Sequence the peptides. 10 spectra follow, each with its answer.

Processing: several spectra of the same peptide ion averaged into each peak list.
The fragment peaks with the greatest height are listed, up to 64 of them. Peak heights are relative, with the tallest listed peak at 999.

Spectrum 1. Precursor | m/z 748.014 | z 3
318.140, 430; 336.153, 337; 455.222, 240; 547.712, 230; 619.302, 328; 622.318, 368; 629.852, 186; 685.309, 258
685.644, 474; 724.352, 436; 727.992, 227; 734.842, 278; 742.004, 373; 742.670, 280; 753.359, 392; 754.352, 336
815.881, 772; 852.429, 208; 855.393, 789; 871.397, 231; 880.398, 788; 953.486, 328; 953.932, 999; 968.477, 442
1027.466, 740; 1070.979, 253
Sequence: TSFFEYETHFTVMNYIGR 99%
Molecular formula: C104H144N24O30S
Monoisotopic mass: 2241.0201 Da
What each peak is: 318.140 -> b3-18 | 336.153 -> b3 | 619.302 -> y10^2+ | 622.318 -> y5 | 685.309 -> y16^3+ | 685.644 -> y16^3+ 13C | 742.004 -> prec-18^3+ | 753.359 -> y6 | 754.352 -> y6 13C | 815.881 -> y13^2+ | 852.429 -> y7 | 871.397 -> y14-18^2+ | 880.398 -> y14^2+ | 953.486 -> y8 | 953.932 -> y15^2+ | 1027.466 -> y16^2+ | 1070.979 -> y17^2+

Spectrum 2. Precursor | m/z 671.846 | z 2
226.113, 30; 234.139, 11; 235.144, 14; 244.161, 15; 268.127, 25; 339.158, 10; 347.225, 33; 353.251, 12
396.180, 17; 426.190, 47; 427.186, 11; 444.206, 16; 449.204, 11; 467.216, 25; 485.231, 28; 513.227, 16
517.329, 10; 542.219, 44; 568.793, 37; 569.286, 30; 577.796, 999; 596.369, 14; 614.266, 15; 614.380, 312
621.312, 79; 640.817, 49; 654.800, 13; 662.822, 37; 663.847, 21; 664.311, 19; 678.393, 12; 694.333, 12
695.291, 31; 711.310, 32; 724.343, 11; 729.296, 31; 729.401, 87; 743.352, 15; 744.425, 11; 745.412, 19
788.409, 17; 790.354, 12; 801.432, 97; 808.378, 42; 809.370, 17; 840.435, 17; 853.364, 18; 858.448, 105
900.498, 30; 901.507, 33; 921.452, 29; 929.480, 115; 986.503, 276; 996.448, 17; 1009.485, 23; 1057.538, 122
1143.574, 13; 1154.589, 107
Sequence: TSPAGAEDPGLLSK 99%
Molecular formula: C57H95N15O22
Monoisotopic mass: 1341.6776 Da
What each peak is: 226.113 -> PAG internal | 234.139 -> y2 | 268.127 -> b3-18 | 339.158 -> b4-18 | 347.225 -> y3 | 396.180 -> b5-18 | 426.190 -> PAGAE internal | 427.186 -> PAGAE internal 13C | 467.216 -> b6-18 | 485.231 -> b6 | 517.329 -> y5 | 568.793 -> y12-18^2+ | 569.286 -> y12-17^2+ | 577.796 -> y12^2+ | 596.369 -> y6-18 | 614.266 -> b7 | 614.380 -> y6 | 621.312 -> y13^2+ | 662.822 -> prec-18^2+ | 729.296 -> b8 | 729.401 -> y7 | 840.435 -> y8-18 | 858.448 -> y8 | 929.480 -> y9 | 986.503 -> y10 | 996.448 -> b11 | 1057.538 -> y11 | 1154.589 -> y12

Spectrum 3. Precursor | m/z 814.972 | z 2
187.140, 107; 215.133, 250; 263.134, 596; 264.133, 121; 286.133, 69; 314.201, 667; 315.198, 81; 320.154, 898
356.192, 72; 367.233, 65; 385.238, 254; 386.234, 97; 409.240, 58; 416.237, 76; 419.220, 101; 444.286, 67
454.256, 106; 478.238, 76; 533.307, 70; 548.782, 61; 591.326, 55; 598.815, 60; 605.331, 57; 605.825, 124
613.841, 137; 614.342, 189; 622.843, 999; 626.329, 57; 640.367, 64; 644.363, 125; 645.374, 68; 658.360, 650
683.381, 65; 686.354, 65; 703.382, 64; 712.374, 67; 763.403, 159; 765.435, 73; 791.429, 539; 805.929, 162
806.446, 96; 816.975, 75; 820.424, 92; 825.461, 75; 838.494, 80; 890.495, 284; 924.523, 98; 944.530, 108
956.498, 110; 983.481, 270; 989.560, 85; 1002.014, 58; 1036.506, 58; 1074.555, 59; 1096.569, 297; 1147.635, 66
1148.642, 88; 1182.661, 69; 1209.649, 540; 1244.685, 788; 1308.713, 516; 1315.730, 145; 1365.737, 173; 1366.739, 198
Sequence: TLVAPGTVVFAEVLGR 99%
Molecular formula: C75H125N19O21
Monoisotopic mass: 1627.9297 Da
What each peak is: 187.140 -> a2 | 215.133 -> b2 | 314.201 -> b3 | 367.233 -> b4-18 | 385.238 -> b4 | 444.286 -> y4 | 454.256 -> PGTVV internal | 613.841 -> y12-18^2+ | 614.342 -> y12-18^2+ 13C | 622.843 -> y12^2+ | 644.363 -> y6 | 645.374 -> y6 13C | 658.360 -> y13^2+ | 791.429 -> y7 | 806.446 -> prec-17^2+ | 838.494 -> b9 | 890.495 -> y8 | 989.560 -> y9 | 1147.635 -> y11 | 1148.642 -> y11 13C | 1244.685 -> y12 | 1315.730 -> y13

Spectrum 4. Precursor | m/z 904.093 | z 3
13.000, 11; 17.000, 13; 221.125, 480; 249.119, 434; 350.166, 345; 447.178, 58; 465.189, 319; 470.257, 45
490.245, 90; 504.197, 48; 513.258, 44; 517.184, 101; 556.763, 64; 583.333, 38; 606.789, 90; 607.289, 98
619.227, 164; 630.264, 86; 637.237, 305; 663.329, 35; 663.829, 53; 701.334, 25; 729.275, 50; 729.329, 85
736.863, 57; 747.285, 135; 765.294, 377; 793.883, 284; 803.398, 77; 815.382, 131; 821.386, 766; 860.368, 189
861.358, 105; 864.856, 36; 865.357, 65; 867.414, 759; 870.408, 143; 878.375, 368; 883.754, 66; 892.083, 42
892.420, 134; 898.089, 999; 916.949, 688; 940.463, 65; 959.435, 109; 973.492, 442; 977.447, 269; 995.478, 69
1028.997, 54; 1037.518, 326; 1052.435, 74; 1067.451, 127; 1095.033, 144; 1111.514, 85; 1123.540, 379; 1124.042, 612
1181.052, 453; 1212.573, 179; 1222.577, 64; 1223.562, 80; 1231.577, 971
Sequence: TFTDGDQLVFNFATGNHDVVEVDK[Acetyl] 90%
Molecular formula: C120H176N30O42
Monoisotopic mass: 2709.2558 Da
What each peak is: 221.125 -> a2 | 249.119 -> b2 | 350.166 -> b3 | 447.178 -> b4-18 | 465.189 -> b4 | 504.197 -> b5-18 | 619.227 -> b6-18 | 637.237 -> b6 | 663.329 -> y12^2+ | 663.829 -> y12^2+ 13C | 736.863 -> y13^2+ | 747.285 -> b7-18 | 765.294 -> b7 | 793.883 -> y14^2+ | 821.386 -> y22^3+ | 860.368 -> b8-18 | 861.358 -> b8-17 | 867.414 -> y15^2+ | 870.408 -> y23^3+ | 878.375 -> b8 | 898.089 -> prec-18^3+ | 916.949 -> y16^2+ | 959.435 -> b9-18 | 973.492 -> y17^2+ | 977.447 -> b9 | 1028.997 -> y18-17^2+ | 1037.518 -> y18^2+ | 1095.033 -> y19^2+ | 1123.540 -> y20^2+ | 1124.042 -> y20^2+ 13C | 1181.052 -> y21^2+ | 1222.577 -> y22-18^2+ | 1231.577 -> y22^2+

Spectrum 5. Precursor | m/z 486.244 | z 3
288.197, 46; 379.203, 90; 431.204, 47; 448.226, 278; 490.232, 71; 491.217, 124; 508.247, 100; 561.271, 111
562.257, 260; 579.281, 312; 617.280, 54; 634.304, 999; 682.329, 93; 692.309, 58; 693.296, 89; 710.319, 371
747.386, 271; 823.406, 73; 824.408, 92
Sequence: QHLEAMIWC[Carbamidomethyl]IR 99%
Molecular formula: C64H101N19O16S2
Monoisotopic mass: 1455.7115 Da
What each peak is: 288.197 -> y2 | 379.203 -> b3 | 431.204 -> y3-17 | 448.226 -> y3 | 490.232 -> b4-18 | 491.217 -> b4-17 | 508.247 -> b4 | 561.271 -> b5-18 | 562.257 -> b5-17 | 579.281 -> b5 | 617.280 -> y4-17 | 634.304 -> y4 | 682.329 -> a6 | 692.309 -> b6-18 | 693.296 -> b6-17 | 710.319 -> b6 | 747.386 -> y5 | 823.406 -> b7

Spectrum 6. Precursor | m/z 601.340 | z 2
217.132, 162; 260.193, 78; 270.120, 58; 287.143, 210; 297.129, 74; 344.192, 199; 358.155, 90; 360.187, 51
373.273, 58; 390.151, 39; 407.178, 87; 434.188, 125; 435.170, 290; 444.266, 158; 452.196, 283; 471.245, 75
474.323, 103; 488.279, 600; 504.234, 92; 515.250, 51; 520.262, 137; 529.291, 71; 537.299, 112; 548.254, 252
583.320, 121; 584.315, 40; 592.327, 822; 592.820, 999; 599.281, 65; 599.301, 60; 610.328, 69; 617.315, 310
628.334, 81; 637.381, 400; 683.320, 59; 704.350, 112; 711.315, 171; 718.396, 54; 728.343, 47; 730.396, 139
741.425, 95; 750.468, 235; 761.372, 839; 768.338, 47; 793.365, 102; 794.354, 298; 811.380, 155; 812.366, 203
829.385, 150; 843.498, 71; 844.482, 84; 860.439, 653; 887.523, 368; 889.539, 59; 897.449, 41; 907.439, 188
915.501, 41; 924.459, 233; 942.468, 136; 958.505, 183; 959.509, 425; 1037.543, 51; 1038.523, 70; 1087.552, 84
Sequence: QWHIYTLIK 99%
Molecular formula: C59H88N14O13
Monoisotopic mass: 1200.6655 Da
What each peak is: 260.193 -> y2 | 287.143 -> a2 | 297.129 -> b2-18 | 373.273 -> y3 | 434.188 -> b3-18 | 435.170 -> b3-17 | 444.266 -> y7^2+ | 452.196 -> b3 | 474.323 -> y4 | 515.250 -> HIYT internal | 537.299 -> y8^2+ | 548.254 -> b4-17 | 592.327 -> prec-18^2+ | 592.820 -> prec-17^2+ | 637.381 -> y5 | 711.315 -> b5-17 | 728.343 -> b5 | 750.468 -> y6 | 811.380 -> b6-18 | 812.366 -> b6-17 | 829.385 -> b6 | 887.523 -> y7 | 924.459 -> b7-18 | 942.468 -> b7 | 1037.543 -> b8-18 | 1038.523 -> b8-17

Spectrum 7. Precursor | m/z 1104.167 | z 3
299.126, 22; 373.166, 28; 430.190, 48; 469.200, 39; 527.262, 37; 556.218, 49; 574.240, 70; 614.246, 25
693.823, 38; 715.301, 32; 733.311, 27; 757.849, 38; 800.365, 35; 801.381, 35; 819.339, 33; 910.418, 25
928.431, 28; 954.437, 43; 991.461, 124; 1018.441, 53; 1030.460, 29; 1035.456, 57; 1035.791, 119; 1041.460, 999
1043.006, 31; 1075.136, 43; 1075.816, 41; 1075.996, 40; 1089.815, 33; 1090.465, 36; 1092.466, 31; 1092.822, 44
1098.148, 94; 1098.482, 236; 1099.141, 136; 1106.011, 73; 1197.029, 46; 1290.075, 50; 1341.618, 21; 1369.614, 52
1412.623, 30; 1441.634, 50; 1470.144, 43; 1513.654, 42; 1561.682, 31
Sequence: STPSGGSGTSVDEIESSAFQSSGNLQC[Carbamidomethyl]LSQHR 90%
Molecular formula: C133H212N42O55S
Monoisotopic mass: 3309.4804 Da
What each peak is: 299.126 -> PSGG internal | 373.166 -> b4 | 430.190 -> b5 | 469.200 -> b6-18 | 527.262 -> y4 | 574.240 -> b7 | 693.823 -> y12^2+ | 757.849 -> y13^2+ | 800.365 -> y6 | 801.381 -> y6 13C | 819.339 -> b10 | 910.418 -> y16^2+ | 928.431 -> y7 | 1018.441 -> y18^2+ | 1041.460 -> y30^3+ | 1075.136 -> y31^3+ | 1098.148 -> prec-18^3+ | 1098.482 -> prec-17^3+ | 1197.029 -> y21^2+ | 1290.075 -> y23^2+ | 1369.614 -> y12-17 | 1412.623 -> y26^2+ | 1561.682 -> y30^2+

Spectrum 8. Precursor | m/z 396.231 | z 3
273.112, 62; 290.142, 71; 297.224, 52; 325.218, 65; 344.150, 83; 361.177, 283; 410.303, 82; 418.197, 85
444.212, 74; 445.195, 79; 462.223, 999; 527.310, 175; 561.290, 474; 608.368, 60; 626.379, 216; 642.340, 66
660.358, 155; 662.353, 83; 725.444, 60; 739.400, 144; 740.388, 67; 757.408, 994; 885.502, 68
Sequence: TSIKPVVTADR 99%
Molecular formula: C51H91N15O17
Monoisotopic mass: 1185.6717 Da
What each peak is: 273.112 -> y2-17 | 290.142 -> y2 | 325.218 -> KPV internal | 344.150 -> y3-17 | 361.177 -> y3 | 444.212 -> y4-18 | 445.195 -> y4-17 | 462.223 -> y4 | 527.310 -> b5 | 561.290 -> y5 | 608.368 -> b6-18 | 626.379 -> b6 | 660.358 -> y6 | 725.444 -> b7 | 739.400 -> y7-18 | 740.388 -> y7-17 | 757.408 -> y7 | 885.502 -> y8

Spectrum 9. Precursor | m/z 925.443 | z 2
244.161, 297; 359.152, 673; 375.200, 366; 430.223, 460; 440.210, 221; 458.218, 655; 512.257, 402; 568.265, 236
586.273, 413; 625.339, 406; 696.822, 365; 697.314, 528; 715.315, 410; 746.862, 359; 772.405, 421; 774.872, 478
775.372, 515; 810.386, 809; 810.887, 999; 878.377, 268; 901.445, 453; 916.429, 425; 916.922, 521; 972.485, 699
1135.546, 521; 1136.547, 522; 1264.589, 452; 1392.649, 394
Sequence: TEAGVQEYAEFLHMPK 99%
Molecular formula: C83H124N20O26S
Monoisotopic mass: 1848.8716 Da
What each peak is: 244.161 -> y2 | 359.152 -> b4 | 375.200 -> y3 | 430.223 -> a5 | 440.210 -> b5-18 | 458.218 -> b5 | 512.257 -> y4 | 586.273 -> b6 | 625.339 -> y5 | 696.822 -> y11^2+ | 697.314 -> y11^2+ 13C | 715.315 -> b7 | 772.405 -> y6 | 774.872 -> y13^2+ | 775.372 -> y13^2+ 13C | 810.386 -> y14^2+ | 810.887 -> y14^2+ 13C | 878.377 -> b8 | 901.445 -> y7 | 916.429 -> prec-18^2+ | 916.922 -> prec-17^2+ | 972.485 -> y8 | 1135.546 -> y9 | 1136.547 -> y9 13C | 1264.589 -> y10 | 1392.649 -> y11

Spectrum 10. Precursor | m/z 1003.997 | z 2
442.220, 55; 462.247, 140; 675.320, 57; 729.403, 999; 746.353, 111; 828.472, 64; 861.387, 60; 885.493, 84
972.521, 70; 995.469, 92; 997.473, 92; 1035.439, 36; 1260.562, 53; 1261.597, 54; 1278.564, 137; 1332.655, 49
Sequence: SALSTSQADSSSGVPGITVDK 90%
Molecular formula: C82H139N23O35
Monoisotopic mass: 2005.9804 Da
What each peak is: 442.220 -> b5-18 | 462.247 -> y4 | 675.320 -> b7 | 729.403 -> y7 | 746.353 -> b8 | 828.472 -> y8 | 861.387 -> b9 | 885.493 -> y9 | 972.521 -> y10 | 995.469 -> prec-17^2+ | 1035.439 -> b11 | 1260.562 -> b14-18 | 1261.597 -> y13 | 1278.564 -> b14 | 1332.655 -> y14

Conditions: The sample material stems from Zea mays. Precursor fragmentation: CID.